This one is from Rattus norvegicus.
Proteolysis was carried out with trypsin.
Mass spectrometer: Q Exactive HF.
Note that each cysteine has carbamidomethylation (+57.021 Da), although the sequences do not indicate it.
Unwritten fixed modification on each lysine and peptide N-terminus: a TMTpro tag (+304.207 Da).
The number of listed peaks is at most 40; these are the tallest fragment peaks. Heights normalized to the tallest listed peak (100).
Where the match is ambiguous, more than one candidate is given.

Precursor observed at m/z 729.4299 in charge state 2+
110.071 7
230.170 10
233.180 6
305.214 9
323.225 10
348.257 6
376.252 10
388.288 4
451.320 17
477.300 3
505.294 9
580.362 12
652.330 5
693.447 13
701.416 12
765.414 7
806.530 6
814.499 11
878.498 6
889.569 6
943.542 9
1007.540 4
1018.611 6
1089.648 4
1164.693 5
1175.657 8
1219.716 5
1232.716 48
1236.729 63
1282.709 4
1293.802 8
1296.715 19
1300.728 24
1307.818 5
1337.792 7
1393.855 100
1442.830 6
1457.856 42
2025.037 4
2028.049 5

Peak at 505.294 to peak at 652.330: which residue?
The match is methionine (M) with oxidation: gap 147.036, residue mass 147.035.

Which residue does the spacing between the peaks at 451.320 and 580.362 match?
The two peaks differ by 129.042; this matches glutamate (E), residue mass 129.043.

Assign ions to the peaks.
451.320 is y1; 580.362 is y2; 693.447 is y3; 806.530 is y4; 376.252 is b1; 505.294 is b2; 652.330 is b3; 765.414 is b4; 878.498 is b5; 1007.540 is b6; 889.569 is y5-CH4SO; 1018.611 is y6-CH4SO; 701.416 is b4-CH4SO; 814.499 is b5-CH4SO; 943.542 is b6-CH4SO; 348.257 is a1; 477.300 is a2; 1457.856 is prec; 305.214 is intact tag

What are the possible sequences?
AEM[+15.9949]IIEK
Assignment confidence: confident, 99%